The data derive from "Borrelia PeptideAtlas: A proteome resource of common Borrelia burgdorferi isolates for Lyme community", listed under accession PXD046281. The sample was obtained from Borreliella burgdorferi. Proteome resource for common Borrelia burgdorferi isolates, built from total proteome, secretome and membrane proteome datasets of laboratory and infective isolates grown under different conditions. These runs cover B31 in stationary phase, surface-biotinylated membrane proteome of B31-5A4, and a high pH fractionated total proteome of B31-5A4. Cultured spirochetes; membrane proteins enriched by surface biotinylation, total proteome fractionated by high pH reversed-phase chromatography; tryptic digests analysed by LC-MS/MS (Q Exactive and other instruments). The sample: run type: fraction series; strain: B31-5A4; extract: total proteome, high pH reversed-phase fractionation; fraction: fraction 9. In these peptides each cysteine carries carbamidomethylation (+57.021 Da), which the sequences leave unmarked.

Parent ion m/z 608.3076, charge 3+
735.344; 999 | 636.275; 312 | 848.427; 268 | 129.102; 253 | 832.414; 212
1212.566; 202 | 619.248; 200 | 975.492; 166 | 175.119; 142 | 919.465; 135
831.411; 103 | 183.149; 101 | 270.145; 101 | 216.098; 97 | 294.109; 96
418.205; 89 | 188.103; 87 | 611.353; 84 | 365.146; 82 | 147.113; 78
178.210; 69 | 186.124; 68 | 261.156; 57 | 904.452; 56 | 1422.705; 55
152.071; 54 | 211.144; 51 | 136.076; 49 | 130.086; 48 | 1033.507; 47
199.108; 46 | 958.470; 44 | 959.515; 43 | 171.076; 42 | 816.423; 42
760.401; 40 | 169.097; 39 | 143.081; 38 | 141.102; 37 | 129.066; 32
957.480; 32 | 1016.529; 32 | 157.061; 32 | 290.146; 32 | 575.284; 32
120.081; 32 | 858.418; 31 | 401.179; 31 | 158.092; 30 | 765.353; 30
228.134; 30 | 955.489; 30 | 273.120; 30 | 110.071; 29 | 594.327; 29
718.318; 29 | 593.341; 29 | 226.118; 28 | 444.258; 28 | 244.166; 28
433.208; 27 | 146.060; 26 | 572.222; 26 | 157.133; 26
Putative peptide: no reliable match
Measured neutral mass: 1821.901 Da